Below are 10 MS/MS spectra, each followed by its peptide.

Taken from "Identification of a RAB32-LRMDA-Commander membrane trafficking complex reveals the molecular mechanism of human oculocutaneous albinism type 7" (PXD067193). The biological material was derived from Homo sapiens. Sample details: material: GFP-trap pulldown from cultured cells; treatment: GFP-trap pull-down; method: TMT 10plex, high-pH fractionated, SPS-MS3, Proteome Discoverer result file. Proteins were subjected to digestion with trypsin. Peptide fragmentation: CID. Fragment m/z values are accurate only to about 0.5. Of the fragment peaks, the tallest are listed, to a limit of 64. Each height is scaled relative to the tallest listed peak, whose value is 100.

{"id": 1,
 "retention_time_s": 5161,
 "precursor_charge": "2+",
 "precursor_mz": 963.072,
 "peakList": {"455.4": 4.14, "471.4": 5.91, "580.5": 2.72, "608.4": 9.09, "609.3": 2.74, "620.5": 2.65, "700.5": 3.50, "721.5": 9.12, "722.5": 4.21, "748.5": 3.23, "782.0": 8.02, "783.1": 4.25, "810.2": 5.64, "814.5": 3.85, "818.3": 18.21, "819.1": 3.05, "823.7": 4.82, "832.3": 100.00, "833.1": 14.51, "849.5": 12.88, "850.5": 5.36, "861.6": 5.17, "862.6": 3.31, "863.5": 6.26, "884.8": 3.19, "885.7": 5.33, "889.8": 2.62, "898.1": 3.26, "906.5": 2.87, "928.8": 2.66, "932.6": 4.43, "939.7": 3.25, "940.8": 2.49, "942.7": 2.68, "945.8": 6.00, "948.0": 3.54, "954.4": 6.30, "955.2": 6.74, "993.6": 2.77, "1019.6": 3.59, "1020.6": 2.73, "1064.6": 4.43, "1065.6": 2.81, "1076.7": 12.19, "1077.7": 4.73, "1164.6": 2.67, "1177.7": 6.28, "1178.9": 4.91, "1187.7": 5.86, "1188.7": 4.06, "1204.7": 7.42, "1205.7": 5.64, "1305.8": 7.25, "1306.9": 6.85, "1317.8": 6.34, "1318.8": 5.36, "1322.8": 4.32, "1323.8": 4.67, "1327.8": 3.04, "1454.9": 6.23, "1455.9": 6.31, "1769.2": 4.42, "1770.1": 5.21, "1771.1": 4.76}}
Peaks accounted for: y3 at 620.5; y4 at 748.5; y5 at 861.6; y6 at 932.6; y7 at 1019.6; y8 at 1076.7; y9 at 1204.7; y10 at 1317.8; y11 at 1454.9; b2 at 471.4; b3 at 608.4; b4 at 721.5; b5 at 849.5; b6 at 906.5; b7 at 993.6; b8 at 1064.6; b9 at 1177.7; b10 at 1305.8; b11(2+) at 832.3; y9-NH3 at 1187.7; b3 isotope at 609.3; b4 isotope at 722.5; b5 isotope at 850.5; y5 isotope at 862.6; y7 isotope at 1020.6; b8 isotope at 1065.6; y8 isotope at 1077.7; b9 isotope at 1178.9; y9-NH3 isotope at 1188.7; y9 isotope at 1205.7; b10 isotope at 1306.9; y10 isotope at 1318.8; y11 isotope at 1455.9
Best hit: (tmt)-LQHLQGSALQK(tmt)PF (99%)
PTMs: a TMT 6/10/11-plex tag on the N-terminus and a TMT 6/10/11-plex tag on K11
Source protein: Coiled-coil domain-containing protein 22 (CCDC22, O60826)
Measured neutral mass: 1924.129 Da
Order not shown by the fragments: L1-Q2, P12-F13

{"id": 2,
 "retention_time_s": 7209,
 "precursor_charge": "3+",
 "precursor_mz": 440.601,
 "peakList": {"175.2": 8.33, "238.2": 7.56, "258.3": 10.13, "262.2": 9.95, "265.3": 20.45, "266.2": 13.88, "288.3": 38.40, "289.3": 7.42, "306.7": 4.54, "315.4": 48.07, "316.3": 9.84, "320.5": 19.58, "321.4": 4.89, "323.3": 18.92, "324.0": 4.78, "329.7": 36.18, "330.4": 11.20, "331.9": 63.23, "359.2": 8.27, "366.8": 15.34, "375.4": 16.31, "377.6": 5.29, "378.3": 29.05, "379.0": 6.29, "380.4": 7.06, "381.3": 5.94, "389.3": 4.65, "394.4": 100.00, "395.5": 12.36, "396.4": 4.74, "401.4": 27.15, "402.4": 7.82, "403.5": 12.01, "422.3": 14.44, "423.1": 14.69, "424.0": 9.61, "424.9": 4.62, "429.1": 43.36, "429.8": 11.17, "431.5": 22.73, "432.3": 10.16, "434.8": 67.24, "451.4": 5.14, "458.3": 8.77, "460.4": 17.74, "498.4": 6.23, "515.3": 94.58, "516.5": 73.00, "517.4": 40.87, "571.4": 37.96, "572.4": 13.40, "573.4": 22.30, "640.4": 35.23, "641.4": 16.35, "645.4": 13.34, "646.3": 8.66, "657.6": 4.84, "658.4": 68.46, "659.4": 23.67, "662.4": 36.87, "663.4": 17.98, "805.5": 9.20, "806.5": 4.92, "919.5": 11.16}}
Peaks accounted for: y1 at 175.2; y2 at 288.3; y3 at 401.4; y4 at 515.3; y4(2+) at 258.3; y5 at 662.4; y5(2+) at 331.9; y6(2+) at 375.4; b2 at 458.3; b3 at 571.4; b4 at 658.4; b4(2+) at 329.7; b5 at 805.5; b5(2+) at 403.5; b6 at 919.5; b6(2+) at 460.4; b8(2+) at 573.4; y4-NH3 at 498.4; y5-NH3 at 645.4; b4-H2O at 640.4; b5-H2O(2+) at 394.4; b6-H2O(2+) at 451.4; a1 at 315.4; precursor-H2O(3+) at 434.8; y3 isotope at 402.4; b3 isotope at 572.4; b4-H2O isotope at 641.4; b4 isotope at 659.4; y5 isotope at 663.4; b5 isotope at 806.5
Best hit: (tmt)-LDISFNLLR (99%)
PTMs: a TMT 6/10/11-plex tag on the N-terminus
Source protein: Protein phosphatase 1 regulatory subunit 7 (PPP1R7, Q15435)
Measured neutral mass: 1318.781 Da
Order not shown by the fragments: L1-D2

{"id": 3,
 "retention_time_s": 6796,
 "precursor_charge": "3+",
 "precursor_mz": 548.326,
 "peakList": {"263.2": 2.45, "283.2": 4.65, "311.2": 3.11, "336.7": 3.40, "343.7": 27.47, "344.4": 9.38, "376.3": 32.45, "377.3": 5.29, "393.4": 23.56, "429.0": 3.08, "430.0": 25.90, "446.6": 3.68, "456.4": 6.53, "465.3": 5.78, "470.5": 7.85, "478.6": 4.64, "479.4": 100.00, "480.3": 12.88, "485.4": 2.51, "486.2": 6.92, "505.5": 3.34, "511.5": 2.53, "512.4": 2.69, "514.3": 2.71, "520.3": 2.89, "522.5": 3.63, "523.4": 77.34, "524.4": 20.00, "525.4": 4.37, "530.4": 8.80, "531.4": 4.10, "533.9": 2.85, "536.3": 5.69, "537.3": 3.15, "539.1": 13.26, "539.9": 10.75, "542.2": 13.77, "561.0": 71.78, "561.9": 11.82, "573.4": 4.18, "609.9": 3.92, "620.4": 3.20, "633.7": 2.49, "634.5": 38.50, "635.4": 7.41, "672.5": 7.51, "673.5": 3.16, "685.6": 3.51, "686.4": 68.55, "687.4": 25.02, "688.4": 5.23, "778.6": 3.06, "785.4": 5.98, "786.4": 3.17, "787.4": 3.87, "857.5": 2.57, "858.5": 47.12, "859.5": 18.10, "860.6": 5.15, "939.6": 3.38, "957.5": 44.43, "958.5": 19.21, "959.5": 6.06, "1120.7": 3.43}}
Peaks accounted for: y1 at 376.3; y2 at 523.4; y3 at 686.4; y3(2+) at 343.7; y4 at 785.4; y4(2+) at 393.4; y5(2+) at 429.0; y6(2+) at 486.2; b3 at 573.4; b4 at 672.5; b5 at 787.4; b6 at 858.5; b6(2+) at 430.0; b7 at 957.5; b7(2+) at 479.4; b8 at 1120.7; b8(2+) at 561.0; b9(2+) at 634.5; b7-H2O at 939.6; y1 isotope at 377.3; y2 isotope at 524.4; b4 isotope at 673.5; y3 isotope at 687.4; y4 isotope at 786.4; b6 isotope at 859.5; b7 isotope at 958.5
Best hit: (tmt)-MVLVN(deam)AVYFK(tmt) (90%)
PTMs: a TMT 6/10/11-plex tag on the N-terminus, deamidation on N5 and a TMT 6/10/11-plex tag on K10
Measured neutral mass: 1641.956 Da
Order not shown by the fragments: M1-L3

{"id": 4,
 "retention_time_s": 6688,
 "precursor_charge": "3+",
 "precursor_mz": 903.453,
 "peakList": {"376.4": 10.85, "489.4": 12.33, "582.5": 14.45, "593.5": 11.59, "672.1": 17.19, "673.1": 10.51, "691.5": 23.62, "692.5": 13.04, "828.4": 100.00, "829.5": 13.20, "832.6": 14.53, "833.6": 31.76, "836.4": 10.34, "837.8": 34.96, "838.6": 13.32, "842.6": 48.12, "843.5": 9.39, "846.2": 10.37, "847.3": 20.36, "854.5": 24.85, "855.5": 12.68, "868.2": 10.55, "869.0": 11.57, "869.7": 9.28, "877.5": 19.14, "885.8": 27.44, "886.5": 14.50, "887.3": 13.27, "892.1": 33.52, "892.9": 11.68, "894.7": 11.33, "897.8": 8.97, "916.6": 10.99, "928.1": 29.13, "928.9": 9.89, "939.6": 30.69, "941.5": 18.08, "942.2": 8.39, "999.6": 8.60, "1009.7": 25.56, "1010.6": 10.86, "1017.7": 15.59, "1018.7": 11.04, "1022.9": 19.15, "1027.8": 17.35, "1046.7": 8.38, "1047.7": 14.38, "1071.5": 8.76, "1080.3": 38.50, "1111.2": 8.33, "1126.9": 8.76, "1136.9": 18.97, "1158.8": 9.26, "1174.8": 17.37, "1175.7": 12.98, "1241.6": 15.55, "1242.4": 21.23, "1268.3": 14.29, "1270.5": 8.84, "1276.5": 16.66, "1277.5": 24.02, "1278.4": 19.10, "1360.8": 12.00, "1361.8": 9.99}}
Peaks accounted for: y1 at 376.4; y2 at 489.4; y4 at 691.5; y5 at 854.5; y6 at 1017.7; y12(2+) at 832.6; b8 at 1174.8; b10 at 1360.8; b14(2+) at 928.1; b15(2+) at 1009.7; y6-H2O at 999.6; b10-H2O(2+) at 672.1; b13-H2O(2+) at 837.8; y4 isotope at 692.5; y5 isotope at 855.5; y6 isotope at 1018.7; b8 isotope at 1175.7; b10 isotope at 1361.8
Best hit: (tmt)-QITLNDMESVDSEYYN(deam)SLK(tmt) (95%)
PTMs: a TMT 6/10/11-plex tag on the N-terminus, deamidation on N16 and a TMT 6/10/11-plex tag on K19
Source protein: E3 ubiquitin-protein ligase NEDD4-like (NEDD4L, Q96PU5)
Measured neutral mass: 2707.337 Da
Order not shown by the fragments: Q1-M7, S9-V10, D11-E13, N16-S17

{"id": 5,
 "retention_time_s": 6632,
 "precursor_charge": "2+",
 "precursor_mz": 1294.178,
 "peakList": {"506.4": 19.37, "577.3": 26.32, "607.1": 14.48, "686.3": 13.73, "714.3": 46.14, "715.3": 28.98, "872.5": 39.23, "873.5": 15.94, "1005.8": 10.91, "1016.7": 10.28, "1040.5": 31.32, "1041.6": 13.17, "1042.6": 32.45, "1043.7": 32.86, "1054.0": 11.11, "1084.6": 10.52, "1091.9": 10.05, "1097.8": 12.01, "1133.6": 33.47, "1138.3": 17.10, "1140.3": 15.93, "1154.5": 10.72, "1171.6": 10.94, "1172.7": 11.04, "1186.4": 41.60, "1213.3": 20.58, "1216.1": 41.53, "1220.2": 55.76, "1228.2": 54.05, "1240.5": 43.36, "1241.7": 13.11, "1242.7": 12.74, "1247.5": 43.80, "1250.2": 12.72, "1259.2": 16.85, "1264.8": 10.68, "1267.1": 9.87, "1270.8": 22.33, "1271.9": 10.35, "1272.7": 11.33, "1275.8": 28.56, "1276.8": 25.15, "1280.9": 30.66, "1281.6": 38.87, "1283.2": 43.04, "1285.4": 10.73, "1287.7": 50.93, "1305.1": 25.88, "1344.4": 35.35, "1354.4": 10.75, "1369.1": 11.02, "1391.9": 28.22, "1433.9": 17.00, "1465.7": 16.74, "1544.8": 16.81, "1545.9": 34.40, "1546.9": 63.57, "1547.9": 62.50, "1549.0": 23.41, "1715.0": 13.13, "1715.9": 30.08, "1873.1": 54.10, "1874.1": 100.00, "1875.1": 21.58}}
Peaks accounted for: y7 at 872.5; y9 at 1042.6; y10 at 1171.6; y11 at 1270.8; y13 at 1546.9; y16 at 1873.1; y17(2+) at 1005.8; b2 at 506.4; b3 at 577.3; b4 at 714.3; b7 at 1040.5; b11 at 1544.8; b13 at 1715.0; b17(2+) at 1084.6; y10-NH3 at 1154.5; y7 isotope at 873.5; b7 isotope at 1041.6; y11 isotope at 1271.9; y13 isotope at 1547.9
Best hit: (tmt)-FEAHPNDLYVEGLPENIPFR via the M+1 peak (90%)
PTMs: a TMT 6/10/11-plex tag on the N-terminus
Source protein: General transcription factor II-I (GTF2I, P78347)
Measured neutral mass: 2586.341 Da (M+1 peak)
Order not shown by the fragments: F1-E2, P5-D7, L8-Y9, G12-L13, P14-I17, P18-R20

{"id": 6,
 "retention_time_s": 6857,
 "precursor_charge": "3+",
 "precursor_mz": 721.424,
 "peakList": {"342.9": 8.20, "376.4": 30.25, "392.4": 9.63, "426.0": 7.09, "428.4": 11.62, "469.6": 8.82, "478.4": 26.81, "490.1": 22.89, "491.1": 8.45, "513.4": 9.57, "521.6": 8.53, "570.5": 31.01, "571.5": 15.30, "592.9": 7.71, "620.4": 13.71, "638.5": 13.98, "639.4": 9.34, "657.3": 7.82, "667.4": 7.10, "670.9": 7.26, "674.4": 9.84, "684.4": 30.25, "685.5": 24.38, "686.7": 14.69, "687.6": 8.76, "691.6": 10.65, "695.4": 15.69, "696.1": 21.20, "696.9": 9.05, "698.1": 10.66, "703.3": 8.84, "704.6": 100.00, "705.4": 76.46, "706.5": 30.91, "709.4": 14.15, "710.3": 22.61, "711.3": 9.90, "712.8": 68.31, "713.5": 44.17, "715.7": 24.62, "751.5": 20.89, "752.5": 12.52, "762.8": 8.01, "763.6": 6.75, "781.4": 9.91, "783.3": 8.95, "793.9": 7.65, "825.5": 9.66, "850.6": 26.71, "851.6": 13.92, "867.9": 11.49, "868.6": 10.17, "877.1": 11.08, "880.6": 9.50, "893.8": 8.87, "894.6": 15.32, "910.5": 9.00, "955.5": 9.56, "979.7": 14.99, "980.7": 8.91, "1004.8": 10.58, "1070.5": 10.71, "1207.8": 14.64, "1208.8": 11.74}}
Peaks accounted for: y1 at 376.4; y2 at 513.4; y3 at 570.5; y4 at 684.4; y4(2+) at 342.9; y5 at 783.3; y5(2+) at 392.4; y7 at 955.5; y7(2+) at 478.4; y8 at 1070.5; y10(2+) at 657.3; y12(2+) at 762.8; b2 at 428.4; b4 at 638.5; b5 at 751.5; b6 at 850.6; b6(2+) at 426.0; b7 at 979.7; b9 at 1207.8; b14(2+) at 825.5; y4-NH3 at 667.4; b4-H2O at 620.4; precursor-H2O(3+) at 715.7; y3 isotope at 571.5; b5 isotope at 752.5; b6 isotope at 851.6; b7 isotope at 980.7; b9 isotope at 1208.8
Best hit: (tmt)-VVPILVELDGDVNGHK(tmt) (99%)
PTMs: a TMT 6/10/11-plex tag on the N-terminus and a TMT 6/10/11-plex tag on K16
Source protein: Green fluorescent protein (GFP, P42212)
Measured neutral mass: 2161.250 Da
Order not shown by the fragments: V1-V2, P3-I4, G10-D11

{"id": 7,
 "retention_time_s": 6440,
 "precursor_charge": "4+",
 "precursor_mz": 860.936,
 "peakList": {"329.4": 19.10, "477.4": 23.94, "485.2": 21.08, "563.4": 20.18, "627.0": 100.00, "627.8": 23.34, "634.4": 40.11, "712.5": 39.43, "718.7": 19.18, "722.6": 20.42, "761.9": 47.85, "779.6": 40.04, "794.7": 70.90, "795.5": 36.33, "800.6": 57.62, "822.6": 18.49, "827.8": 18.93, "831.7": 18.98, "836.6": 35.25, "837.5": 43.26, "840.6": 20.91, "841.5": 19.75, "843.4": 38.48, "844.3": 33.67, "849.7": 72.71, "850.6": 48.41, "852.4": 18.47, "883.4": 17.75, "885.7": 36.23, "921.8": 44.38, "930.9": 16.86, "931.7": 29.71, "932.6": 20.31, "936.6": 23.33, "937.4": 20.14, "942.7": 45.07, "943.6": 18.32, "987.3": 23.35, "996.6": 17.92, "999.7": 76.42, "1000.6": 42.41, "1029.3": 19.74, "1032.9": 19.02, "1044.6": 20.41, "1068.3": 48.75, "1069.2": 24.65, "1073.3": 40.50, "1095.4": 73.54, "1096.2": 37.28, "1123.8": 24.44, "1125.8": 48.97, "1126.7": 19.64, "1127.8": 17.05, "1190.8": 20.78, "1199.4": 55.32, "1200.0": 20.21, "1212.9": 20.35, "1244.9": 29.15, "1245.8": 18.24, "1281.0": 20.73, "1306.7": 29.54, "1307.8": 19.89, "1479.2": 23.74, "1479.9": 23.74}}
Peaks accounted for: y4 at 485.2; y10(2+) at 477.4; y13(2+) at 627.0; y16(2+) at 800.6; y17(2+) at 849.7; y18(2+) at 885.7; y19(2+) at 942.7; y20(2+) at 999.7; y21(2+) at 1068.3; y21(3+) at 712.5; y22(2+) at 1125.8; y23(2+) at 1199.4; y24(3+) at 837.5; b3 at 563.4; b4 at 634.4; b7 at 931.7; b8 at 1044.6; b10 at 1306.7; b11(2+) at 722.6; b12(2+) at 779.6; b13(2+) at 836.6; b15(2+) at 921.8; b16(2+) at 987.3; b18(2+) at 1095.4; b19(2+) at 1123.8; b21(2+) at 1244.9; b27(2+) at 1479.2; y6(2+) or y3 at 329.4; y27(3+) or y10-NH3 at 936.6; b7 isotope at 932.6; b10 isotope at 1307.8
Best hit: (tmt)-SFVAPSILFDHNNAVMTDGLEAPGAGDRPGR (99%)
PTMs: a TMT 6/10/11-plex tag on the N-terminus
Source protein: Ribosomal protein S6 kinase alpha-4 (RPS6KA4, O75676)
Measured neutral mass: 3439.715 Da
Order not shown by the fragments: S1-V3, P5-I7, T17-D18, L20-E21, A22-D27, R28-R31

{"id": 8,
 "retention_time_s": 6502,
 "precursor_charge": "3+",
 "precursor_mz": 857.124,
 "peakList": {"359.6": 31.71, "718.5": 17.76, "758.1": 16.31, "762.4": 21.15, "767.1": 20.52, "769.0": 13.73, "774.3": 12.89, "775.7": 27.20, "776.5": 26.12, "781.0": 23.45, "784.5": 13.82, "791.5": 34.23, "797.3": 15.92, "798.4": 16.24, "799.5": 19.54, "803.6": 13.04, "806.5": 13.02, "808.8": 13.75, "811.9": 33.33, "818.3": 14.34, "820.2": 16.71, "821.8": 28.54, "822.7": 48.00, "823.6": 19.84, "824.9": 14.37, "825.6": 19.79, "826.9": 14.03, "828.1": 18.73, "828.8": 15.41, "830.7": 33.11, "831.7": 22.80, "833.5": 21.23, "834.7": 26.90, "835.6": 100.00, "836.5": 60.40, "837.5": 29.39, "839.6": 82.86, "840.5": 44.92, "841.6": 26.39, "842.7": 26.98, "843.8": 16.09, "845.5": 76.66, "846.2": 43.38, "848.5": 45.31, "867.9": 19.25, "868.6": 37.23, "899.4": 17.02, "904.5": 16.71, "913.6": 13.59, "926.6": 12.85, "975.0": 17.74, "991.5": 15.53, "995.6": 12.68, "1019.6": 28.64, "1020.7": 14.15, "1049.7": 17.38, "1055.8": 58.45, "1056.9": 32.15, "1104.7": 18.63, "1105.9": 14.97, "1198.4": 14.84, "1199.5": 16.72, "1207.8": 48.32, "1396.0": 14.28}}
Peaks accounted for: y4 at 718.5; y5 at 833.5; y6 at 904.5; y7 at 991.5; y13(2+) at 811.9; y14(2+) at 867.9; y17(2+) at 1049.7; b5 at 835.6; b15(2+) at 926.6; b18(2+) at 1198.4; b12-H2O(2+) at 781.0; b7 or b17(2+) at 1019.6; b5 isotope at 836.5
Best hit: (tmt)-EIFTN(deam)LAPFSEVSADGEK(tmt)R (95%)
PTMs: a TMT 6/10/11-plex tag on the N-terminus, deamidation on N5 and a TMT 6/10/11-plex tag on K18
Measured neutral mass: 2568.350 Da
Order not shown by the fragments: E1-I2, F3-N5, A7-V12, G16-K18

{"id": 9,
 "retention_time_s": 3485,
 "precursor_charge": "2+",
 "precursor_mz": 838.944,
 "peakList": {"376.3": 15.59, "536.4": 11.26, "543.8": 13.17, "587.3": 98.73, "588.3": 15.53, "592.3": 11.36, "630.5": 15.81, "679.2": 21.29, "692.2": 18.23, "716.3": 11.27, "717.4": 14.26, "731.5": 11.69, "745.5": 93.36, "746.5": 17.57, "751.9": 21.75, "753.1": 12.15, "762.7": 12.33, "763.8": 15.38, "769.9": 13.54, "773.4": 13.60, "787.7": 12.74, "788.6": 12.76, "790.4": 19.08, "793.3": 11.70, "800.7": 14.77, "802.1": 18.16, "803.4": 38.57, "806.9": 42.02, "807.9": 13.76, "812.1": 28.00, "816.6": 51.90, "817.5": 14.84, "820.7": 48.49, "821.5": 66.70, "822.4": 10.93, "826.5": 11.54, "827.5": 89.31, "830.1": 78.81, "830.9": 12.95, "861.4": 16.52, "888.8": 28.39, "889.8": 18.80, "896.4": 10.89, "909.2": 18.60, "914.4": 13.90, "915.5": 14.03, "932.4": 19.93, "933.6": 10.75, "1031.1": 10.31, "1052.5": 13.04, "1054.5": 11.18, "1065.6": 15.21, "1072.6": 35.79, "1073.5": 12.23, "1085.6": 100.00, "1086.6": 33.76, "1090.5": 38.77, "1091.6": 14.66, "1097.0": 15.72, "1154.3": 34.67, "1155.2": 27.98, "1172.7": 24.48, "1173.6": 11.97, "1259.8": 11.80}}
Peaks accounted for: y1 at 376.3; y3 at 587.3; y5 at 745.5; y6 at 816.6; y9 at 1085.6; y10 at 1172.7; y11 at 1259.8; y11(2+) at 630.5; b6 at 592.3; b8 at 790.4; b9 at 861.4; b10 at 932.4; b12 at 1090.5; b8-NH3 at 773.4; b10-H2O at 914.4; b10-NH3 at 915.5; b12-H2O at 1072.6; precursor-H2O(2+) at 830.1; y3 isotope at 588.3; y5 isotope at 746.5; y6 isotope at 817.5; b10 isotope at 933.6; y9 isotope at 1086.6; b12 isotope at 1091.6; y10 isotope at 1173.6
Best hit: GNVFSSPTAAGTPNK(tmt) (99%)
PTMs: a TMT 6/10/11-plex tag on K15
Source protein: Caldesmon (CALD1, Q05682)
Measured neutral mass: 1675.873 Da
Order not shown by the fragments: G1-F4, P7-T8, G11-T12, P13-N14

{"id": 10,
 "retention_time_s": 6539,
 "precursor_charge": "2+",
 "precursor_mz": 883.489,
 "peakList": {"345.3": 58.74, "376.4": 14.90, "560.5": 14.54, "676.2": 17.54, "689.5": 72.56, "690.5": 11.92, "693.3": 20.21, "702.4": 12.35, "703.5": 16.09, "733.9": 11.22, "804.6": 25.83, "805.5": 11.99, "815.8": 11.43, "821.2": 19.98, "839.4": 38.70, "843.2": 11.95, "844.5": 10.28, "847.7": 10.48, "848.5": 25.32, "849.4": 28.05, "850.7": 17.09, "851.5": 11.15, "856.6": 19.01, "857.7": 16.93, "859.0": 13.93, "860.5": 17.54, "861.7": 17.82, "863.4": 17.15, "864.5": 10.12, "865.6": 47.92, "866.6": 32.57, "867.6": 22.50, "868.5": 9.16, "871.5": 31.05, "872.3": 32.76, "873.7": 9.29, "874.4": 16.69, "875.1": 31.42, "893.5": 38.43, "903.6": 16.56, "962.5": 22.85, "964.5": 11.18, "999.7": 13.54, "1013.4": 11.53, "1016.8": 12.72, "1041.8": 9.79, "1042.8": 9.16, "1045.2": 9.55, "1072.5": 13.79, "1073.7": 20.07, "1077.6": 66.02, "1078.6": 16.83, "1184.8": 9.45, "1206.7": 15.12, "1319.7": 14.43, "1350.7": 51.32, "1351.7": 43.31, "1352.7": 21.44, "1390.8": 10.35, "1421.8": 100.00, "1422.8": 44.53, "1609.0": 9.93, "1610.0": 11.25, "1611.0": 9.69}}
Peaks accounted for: y1 at 376.4; y3 at 560.5; y4 at 689.5; y5 at 804.6; y6 at 903.6; y7 at 1016.8; y8 at 1073.7; y11 at 1421.8; b1 at 345.3; b4 at 693.3; b6 at 863.4; b7 at 962.5; b8 at 1077.6; b9 at 1206.7; b10 at 1319.7; b11 at 1390.8; precursor-H2O(2+) at 874.4; y4 isotope at 690.5; y5 isotope at 805.5; b6 isotope at 864.5; b8 isotope at 1078.6; y11 isotope at 1422.8
Best hit: (tmt)-N(deam)GYQGLVDELAK(tmt) (98%)
PTMs: a TMT 6/10/11-plex tag on the N-terminus, deamidation on N1 and a TMT 6/10/11-plex tag on K12
Source protein: Ras GTPase-activating-like protein IQGAP3 (IQGAP3, Q86VI3)
Measured neutral mass: 1764.963 Da
Order not shown by the fragments: G2-Q4